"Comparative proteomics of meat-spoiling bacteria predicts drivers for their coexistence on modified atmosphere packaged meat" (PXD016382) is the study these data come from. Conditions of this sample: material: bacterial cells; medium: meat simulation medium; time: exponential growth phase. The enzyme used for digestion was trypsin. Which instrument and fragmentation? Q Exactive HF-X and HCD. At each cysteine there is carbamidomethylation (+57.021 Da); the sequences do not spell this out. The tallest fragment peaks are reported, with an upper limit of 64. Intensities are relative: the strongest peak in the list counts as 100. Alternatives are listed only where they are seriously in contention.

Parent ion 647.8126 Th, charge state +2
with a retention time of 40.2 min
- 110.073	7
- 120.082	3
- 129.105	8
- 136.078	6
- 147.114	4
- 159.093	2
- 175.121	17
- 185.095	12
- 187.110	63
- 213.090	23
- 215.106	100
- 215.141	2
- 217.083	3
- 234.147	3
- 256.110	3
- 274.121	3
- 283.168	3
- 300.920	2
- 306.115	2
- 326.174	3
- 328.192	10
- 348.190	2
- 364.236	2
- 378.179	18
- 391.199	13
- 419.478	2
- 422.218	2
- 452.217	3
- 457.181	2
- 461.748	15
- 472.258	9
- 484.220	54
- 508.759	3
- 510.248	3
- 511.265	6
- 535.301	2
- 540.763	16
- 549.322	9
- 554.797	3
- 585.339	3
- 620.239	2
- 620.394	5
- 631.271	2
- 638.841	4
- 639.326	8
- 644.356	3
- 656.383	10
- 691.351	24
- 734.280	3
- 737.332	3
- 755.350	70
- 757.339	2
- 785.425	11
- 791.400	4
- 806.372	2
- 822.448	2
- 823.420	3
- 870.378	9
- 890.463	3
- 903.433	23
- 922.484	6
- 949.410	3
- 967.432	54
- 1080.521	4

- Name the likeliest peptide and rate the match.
  1. DVLPDPM[Oxidation]YNSK, 99%

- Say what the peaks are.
  129.105  y(1)-H2O
136.078  immonium Y
147.114  y(1)
185.095  internal PD-CO
187.110  a(2)
213.090  internal PD
215.106  b(2)
234.147  y(2)
326.174  internal LPD
328.192  b(3)
348.190  y(3)
378.179  y(6)^2
452.217  y(8)-CH4SO^2
457.181  internal PDPM[Oxidation]
484.220  y(8)^2
508.759  y(9)-CH4SO^2
540.763  y(9)^2
691.351  y(6)-CH4SO
737.332  y(6)-H2O
755.350  y(6)
870.378  y(7)
903.433  y(8)-CH4SO
967.432  y(8)
1080.521  y(9)